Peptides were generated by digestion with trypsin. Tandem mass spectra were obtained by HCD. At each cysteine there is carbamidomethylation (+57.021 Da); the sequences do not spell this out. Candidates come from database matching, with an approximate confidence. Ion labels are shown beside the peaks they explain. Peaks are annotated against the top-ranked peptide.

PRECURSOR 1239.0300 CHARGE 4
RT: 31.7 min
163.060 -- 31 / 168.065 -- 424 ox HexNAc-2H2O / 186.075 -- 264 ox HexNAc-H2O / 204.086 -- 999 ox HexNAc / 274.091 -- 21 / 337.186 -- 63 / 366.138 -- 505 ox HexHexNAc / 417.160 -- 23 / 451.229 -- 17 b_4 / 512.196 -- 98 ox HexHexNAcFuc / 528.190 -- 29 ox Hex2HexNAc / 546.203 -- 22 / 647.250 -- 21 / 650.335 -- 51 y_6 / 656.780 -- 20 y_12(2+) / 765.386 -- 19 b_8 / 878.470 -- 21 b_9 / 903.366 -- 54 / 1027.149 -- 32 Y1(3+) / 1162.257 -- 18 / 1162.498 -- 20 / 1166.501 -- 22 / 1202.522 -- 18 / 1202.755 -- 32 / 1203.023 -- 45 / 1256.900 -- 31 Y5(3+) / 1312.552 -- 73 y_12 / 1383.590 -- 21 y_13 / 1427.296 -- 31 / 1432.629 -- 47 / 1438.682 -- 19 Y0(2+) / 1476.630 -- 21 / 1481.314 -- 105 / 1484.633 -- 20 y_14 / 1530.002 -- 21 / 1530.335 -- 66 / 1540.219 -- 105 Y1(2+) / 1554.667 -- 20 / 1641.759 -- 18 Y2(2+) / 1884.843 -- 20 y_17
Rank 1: AEIHGGSLINLTWTAPGDDYDHGTAHK carrying about 2077 Da of N-glycan of unsettled composition (strong)
Measured neutral mass: 4952.091 Da